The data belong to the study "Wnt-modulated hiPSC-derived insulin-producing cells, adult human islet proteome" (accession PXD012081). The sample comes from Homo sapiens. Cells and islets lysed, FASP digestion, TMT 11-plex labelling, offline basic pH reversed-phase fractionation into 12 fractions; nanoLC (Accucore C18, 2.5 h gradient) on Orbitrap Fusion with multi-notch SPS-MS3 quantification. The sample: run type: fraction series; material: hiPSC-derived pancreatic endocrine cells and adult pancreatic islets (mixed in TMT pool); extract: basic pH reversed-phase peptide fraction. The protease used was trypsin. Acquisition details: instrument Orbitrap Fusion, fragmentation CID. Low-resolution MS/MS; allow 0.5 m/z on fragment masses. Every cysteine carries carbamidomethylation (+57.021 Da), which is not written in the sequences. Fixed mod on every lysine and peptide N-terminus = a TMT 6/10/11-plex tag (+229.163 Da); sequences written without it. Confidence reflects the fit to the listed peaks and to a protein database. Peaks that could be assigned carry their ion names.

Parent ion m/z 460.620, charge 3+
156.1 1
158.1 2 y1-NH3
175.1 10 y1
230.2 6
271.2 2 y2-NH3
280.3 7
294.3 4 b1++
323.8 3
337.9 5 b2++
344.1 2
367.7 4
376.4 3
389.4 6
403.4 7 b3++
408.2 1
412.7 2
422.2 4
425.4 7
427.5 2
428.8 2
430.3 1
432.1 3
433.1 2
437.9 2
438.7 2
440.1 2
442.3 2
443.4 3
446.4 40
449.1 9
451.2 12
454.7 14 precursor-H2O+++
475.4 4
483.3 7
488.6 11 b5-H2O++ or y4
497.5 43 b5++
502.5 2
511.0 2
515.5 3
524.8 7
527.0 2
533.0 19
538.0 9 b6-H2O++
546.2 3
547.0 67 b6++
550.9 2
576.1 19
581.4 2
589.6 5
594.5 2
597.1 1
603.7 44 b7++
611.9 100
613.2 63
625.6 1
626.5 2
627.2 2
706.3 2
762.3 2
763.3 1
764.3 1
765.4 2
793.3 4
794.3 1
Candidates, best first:
#1 KSMSTVIR: 99%
Modified residues: only the fixed ones | Formula: C54[13C]8H112N14[15N]2O16S | Theoretical neutral mass: 1378.8372 Da | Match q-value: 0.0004 | Observed mass: 1378.838 Da | Residues the ladder does not order: S4-T5